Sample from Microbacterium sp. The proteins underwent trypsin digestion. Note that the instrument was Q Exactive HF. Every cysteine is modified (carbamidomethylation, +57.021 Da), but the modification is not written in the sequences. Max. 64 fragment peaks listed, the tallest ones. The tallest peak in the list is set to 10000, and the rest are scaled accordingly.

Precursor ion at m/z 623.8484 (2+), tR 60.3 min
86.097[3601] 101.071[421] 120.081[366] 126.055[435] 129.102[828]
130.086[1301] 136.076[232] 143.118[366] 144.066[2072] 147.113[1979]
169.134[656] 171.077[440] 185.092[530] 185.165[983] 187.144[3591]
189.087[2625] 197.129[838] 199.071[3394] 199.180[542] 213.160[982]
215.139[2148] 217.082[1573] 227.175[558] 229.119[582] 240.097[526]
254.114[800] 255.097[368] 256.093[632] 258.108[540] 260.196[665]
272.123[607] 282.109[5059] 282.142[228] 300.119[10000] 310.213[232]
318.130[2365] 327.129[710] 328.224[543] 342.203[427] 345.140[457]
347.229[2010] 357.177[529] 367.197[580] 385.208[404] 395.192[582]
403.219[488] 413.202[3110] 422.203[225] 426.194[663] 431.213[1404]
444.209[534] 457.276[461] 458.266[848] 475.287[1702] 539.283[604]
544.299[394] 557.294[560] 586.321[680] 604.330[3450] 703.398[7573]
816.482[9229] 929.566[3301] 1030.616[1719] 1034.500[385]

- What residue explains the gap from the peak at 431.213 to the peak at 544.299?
  Difference 113.086, in line with leucine or isoleucine (L/I) (residue mass 113.084).

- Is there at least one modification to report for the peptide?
  None to report.

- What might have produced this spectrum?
  DTTLLVEQSIK (99%)

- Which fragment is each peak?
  [(147.113, "y1"), (260.196, "y2"), (347.229, "y3"), (475.287, "y4"), (604.330, "y5"), (703.398, "y6"), (816.482, "y7"), (929.566, "y8"), (1030.616, "y9"), (217.082, "b2"), (318.130, "b3"), (431.213, "b4"), (544.299, "b5"), (129.102, "y1-H2O"), (130.086, "y1-NH3"), (457.276, "y4-H2O"), (586.321, "y5-H2O"), (199.071, "b2-H2O"), (300.119, "b3-H2O"), (413.202, "b4-H2O"), (189.087, "a2"), (403.219, "a4"), (185.165, "int LV-CO"), (187.144, "int TL-CO"), (197.129, "int TL-H2O"), (199.180, "int LL-CO"), (213.160, "int LV"), (215.139, "int TL"), (227.175, "int LL"), (229.119, "int VE"), (240.097, "int EQ-H2O"), (258.108, "int EQ"), (310.213, "int TLL-H2O"), (327.129, "int EQS-H2O"), (328.224, "int TLL"), (342.203, "int LVE"), (345.140, "int EQS"), (357.177, "int VEQ"), (444.209, "int VEQS"), (86.097, "Imm-L/I"), (101.071, "Imm-Q")]